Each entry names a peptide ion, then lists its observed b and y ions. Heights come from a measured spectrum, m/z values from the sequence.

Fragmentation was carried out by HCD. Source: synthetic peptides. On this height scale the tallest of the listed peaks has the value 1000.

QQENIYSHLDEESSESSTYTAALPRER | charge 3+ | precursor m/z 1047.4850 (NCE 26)
1442.6652/400 "y(25)^2"
1378.1439/133 "y(24)^2"
1321.1224/133 "y(23)^2"
1264.5804/1000 "y(22)^2"
1183.0487/467 "y(21)^2"
1139.5327/467 "y(20)^2"
1071.0033/200 "y(19)^2"
1014.4612/267 "y(18)^2"
1000.4483/67 "b(8)"
956.9478/267 "y(17)^2"
827.9052/200 "y(15)^2"
776.3574/67 "b(6)"
676.3519/133 "y(12)^2"
613.2940/67 "b(5)"
557.3154/67 "y(4)"
500.2100/67 "b(4)"
386.1670/67 "b(3)"
257.1244/133 "b(2)"
175.1190/200 "y(1)"

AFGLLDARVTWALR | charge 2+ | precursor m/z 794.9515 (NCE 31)
1414.7842/120 "b(13)"
1301.7001/70 "b(12)"
1230.6630/30 "b(11)"
1087.6007/10 "y(9)"
1044.5836/40 "b(10)"
972.5737/20 "y(8)"
844.4676/30 "b(8)"
759.4330/30 "y(13)^2"
745.4355/80 "y(6)"
685.8988/40 "y(12)^2"
657.3881/20 "y(11)^2"
646.3671/60 "y(5)"
617.3293/20 "b(6)"
600.8460/20 "y(10)^2"
545.3195/40 "y(4)"
544.3040/60 "y(9)^2"
502.3024/30 "b(5)"
486.7905/1000 "y(8)^2"
451.2720/10 "y(7)^2"
389.2183/80 "b(4)"
359.2401/20 "y(3)"
288.2030/20 "y(2)"
276.1343/170 "b(3)"
219.1128/70 "b(2)"
175.1190/340 "y(1)"

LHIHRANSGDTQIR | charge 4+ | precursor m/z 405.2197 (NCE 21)
665.8342/51 "b(12)^2"
632.3362/61 "y(5)"
601.8049/273 "b(11)^2"
551.2811/1000 "b(10)^2"
517.3093/162 "y(4)"
501.2932/30 "b(4)"
493.7676/242 "b(9)^2"
465.2568/101 "b(8)^2"
456.5761/20 "y(12)^3"
421.7408/81 "b(7)^2"
416.2616/424 "y(3)"
401.5390/131 "b(11)^3"
367.8564/333 "b(10)^3"
364.2343/71 "b(3)"
329.5141/61 "b(9)^3"
310.5070/61 "b(8)^3"
288.2030/748 "y(2)"
259.1583/81 "y(4)^2"
251.1503/252 "b(2)"
208.6344/20 "y(3)^2"
175.1190/172 "y(1)"
144.6051/10 "y(2)^2"

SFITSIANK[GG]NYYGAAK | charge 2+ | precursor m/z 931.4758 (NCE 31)
1627.8439/40 "y(14)"
1514.7598/340 "y(13)"
1413.7122/330 "y(12)"
1353.6797/20 "b(11)"
1326.6801/250 "y(11)"
1213.5961/1000 "y(10)"
1142.5588/540 "y(9)"
1076.5735/40 "b(9)"
1028.5160/250 "y(8)"
814.4255/100 "y(14)^2"
787.3859/50 "b(13)^2"
786.3781/360 "y(7)"
757.8835/200 "y(13)^2"
720.3926/30 "b(7)"
707.3597/110 "y(12)^2"
672.3351/200 "y(6)"
663.8437/70 "y(11)^2"
649.3555/30 "b(6)"
607.3016/120 "y(10)^2"
571.7831/50 "y(9)^2"
536.2715/80 "b(5)"
509.2718/290 "y(5)"
449.2395/210 "b(4)"
348.1918/320 "b(3)"
346.2085/310 "y(4)"
289.1870/70 "y(3)"
235.1077/730 "b(2)"
218.1499/180 "y(2)"
147.1128/100 "y(1)"

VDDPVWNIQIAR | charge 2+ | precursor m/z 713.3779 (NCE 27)
1326.6801/70 "y(11)"
1211.6531/90 "y(10)"
1096.6262/360 "y(9)"
999.5734/170 "y(8)"
939.4570/40 "b(8)"
900.5050/1000 "y(7)"
826.3730/30 "b(7)"
714.4257/530 "y(6)"
712.3301/80 "b(6)"
606.3302/150 "y(10)^2"
600.3828/160 "y(5)"
548.8167/690 "y(9)^2"
526.2507/160 "b(5)"
487.2987/210 "y(4)"
450.7561/20 "y(7)^2"
427.1823/170 "b(4)"
359.2401/100 "y(3)"
330.1296/170 "b(3)"
246.1561/120 "y(2)"
215.1026/70 "b(2)"
175.1190/70 "y(1)"

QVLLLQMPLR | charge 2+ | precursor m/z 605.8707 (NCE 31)
983.6071/1000 "y(8)"
870.5229/420 "y(7)"
757.4389/800 "y(6)"
644.3549/570 "y(5)"
516.2963/250 "y(4)"
454.3024/40 "b(4)"
385.2558/190 "y(3)"
341.2183/140 "b(3)"
228.1343/210 "b(2)"
175.1190/170 "y(1)"

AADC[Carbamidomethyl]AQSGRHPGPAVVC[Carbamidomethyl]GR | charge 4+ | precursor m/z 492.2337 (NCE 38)
1054.4482/130 "b(10)"
1049.5309/180 "y(10)"
917.3894/120 "b(9)"
912.4720/460 "y(9)"
854.9095/90 "y(16)^2"
815.4193/850 "y(8)"
774.8942/730 "y(15)^2"
758.3978/730 "y(7)"
739.3757/630 "y(14)^2"
688.8098/100 "b(14)^2"
675.3464/960 "y(13)^2"
661.3450/580 "y(6)"
631.8304/300 "y(12)^2"
604.7649/120 "b(12)^2"
603.3196/40 "y(11)^2"
590.3079/770 "y(5)"
570.2755/90 "y(16)^3"
527.7278/30 "b(10)^2"
525.2691/30 "y(10)^2"
491.2395/1000 "y(4)"
456.7396/250 "y(9)^2"
418.1391/60 "b(4)"
392.1711/680 "y(3)"
379.7025/380 "y(7)^2"
258.1085/110 "b(3)"
246.1234/20 "y(4)^2"
232.1404/160 "y(2)"
175.1190/230 "y(1)"
143.0815/540 "b(2)"

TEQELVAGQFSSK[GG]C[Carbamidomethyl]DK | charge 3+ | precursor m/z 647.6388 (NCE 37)
1340.6263/60 "y(11)"
1241.5579/470 "y(10)"
1170.5208/330 "y(9)"
1113.4994/70 "y(8)"
985.4407/810 "y(7)"
838.3723/1000 "y(6)"
751.3403/610 "y(5)"
700.3512/170 "b(6)"
664.3083/390 "y(4)"
601.2828/150 "b(5)"
488.1987/200 "b(4)"
422.1704/640 "y(3)"
359.1561/190 "b(3)"
262.1397/80 "y(2)"
231.0975/390 "b(2)"
147.1128/240 "y(1)"

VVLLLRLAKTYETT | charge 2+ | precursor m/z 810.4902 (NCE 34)
1421.8362/110 "y(12)"
1399.8672/70 "b(12)"
1308.7522/80 "y(11)"
1270.8246/70 "b(11)"
1195.6681/80 "y(10)"
1107.7612/100 "b(10)"
1082.5841/50 "y(9)"
1006.7136/340 "b(9)"
926.4829/10 "y(8)"
878.6186/340 "b(8)"
813.3989/20 "y(7)"
807.5815/100 "b(7)"
760.9560/30 "y(13)^2"
750.9611/50 "b(13)^2"
711.4218/60 "y(12)^2"
700.4372/70 "b(12)^2"
694.4974/170 "b(6)"
654.8797/20 "y(11)^2"
635.9159/50 "b(11)^2"
614.2668/20 "y(5)"
554.3843/150 "b(10)^2"
538.3963/20 "b(5)"
513.2191/20 "y(4)"
425.3122/100 "b(4)"
350.1558/40 "y(3)"
312.2282/500 "b(3)"
221.1132/250 "y(2)"
199.1441/1000 "b(2)"
120.0655/120 "y(1)"

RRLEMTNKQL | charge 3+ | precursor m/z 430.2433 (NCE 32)
901.4672/40 "b(7)"
579.3140/70 "b(9)^2"
555.3362/10 "b(4)"
515.2847/1000 "b(8)^2"
451.2373/530 "b(7)^2"
394.2158/140 "b(6)^2"
343.6920/70 "b(5)^2"
278.1717/140 "b(4)^2"
260.1605/20 "y(2)"
157.1084/20 "b(2)^2"
132.1019/160 "y(1)"

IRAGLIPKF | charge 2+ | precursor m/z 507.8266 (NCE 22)
849.5669/30 "b(8)"
624.4191/1000 "b(6)"
511.3351/40 "b(5)"
504.3181/10 "y(4)"
425.2871/60 "b(8)^2"
391.2340/410 "y(3)"
361.2396/50 "b(7)^2"
294.1812/20 "y(2)"
166.0863/40 "y(1)"

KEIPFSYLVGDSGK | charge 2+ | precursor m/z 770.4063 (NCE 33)
1411.7103/29 "y(13)"
1282.6677/100 "y(12)"
1169.5837/900 "y(11)"
1072.5310/129 "y(10)"
978.5295/29 "b(8)"
925.4625/200 "y(9)"
865.4454/43 "b(7)"
838.4305/129 "y(8)"
706.3588/29 "y(13)^2"
702.3821/29 "b(6)"
675.3672/243 "y(7)"
641.8375/43 "y(12)^2"
615.3501/86 "b(5)"
585.2955/157 "y(11)^2"
562.2831/371 "y(6)"
463.2147/514 "y(5)"
406.1932/86 "y(4)"
371.2289/1000 "b(3)"
291.1663/429 "y(3)"
258.1448/357 "b(2)"
204.1343/171 "y(2)"
147.1128/214 "y(1)"